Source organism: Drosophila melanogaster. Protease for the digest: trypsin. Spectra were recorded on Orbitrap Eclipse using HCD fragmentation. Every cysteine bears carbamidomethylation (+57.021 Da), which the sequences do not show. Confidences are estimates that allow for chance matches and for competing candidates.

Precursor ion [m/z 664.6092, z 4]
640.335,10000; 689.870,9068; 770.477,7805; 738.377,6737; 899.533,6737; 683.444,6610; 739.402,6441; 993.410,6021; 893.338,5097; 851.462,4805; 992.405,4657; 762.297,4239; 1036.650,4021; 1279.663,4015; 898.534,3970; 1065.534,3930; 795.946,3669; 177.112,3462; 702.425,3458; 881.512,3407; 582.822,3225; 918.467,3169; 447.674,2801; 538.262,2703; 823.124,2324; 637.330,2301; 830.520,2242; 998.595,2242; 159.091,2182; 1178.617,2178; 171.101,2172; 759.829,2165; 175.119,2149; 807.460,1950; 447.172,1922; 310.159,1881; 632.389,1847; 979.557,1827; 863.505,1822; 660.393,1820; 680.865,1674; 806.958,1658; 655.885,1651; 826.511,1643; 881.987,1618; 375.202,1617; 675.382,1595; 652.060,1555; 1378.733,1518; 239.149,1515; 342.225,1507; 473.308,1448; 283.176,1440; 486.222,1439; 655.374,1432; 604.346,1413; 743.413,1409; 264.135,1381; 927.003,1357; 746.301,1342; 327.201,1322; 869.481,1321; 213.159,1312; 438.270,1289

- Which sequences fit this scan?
  - FKGTVAAEGGFLVVN[Deamidated]GQKITVFSER (98%)

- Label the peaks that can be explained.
  y1+ (175.119), internal LV (213.159), internal GGFL (375.202), y4+ (538.262), y10++ (582.822), b6+ (604.346), y5+ (637.330), y11++ (640.335), b7+ (675.382), y12-H2O++ (680.865), y12++ (689.870), y6+ (738.377), y13++ (739.402), y14++ (795.946), y7+ (851.462), y15++ (869.481), b10+ (918.467), y8+ (979.557), b11+ (1065.534), b12+ (1178.617), y11+ (1279.663), y12+ (1378.733)

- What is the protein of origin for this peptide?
  Glyceraldehyde-3-phosphate dehydrogenase 2 (Gapdh2, P07487), residues 53 to 77 (shared; other genes: 1).

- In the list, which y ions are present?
  y1, y4, y5, y6, y7, y8, y10, y11, y12, y13, y14 and y15.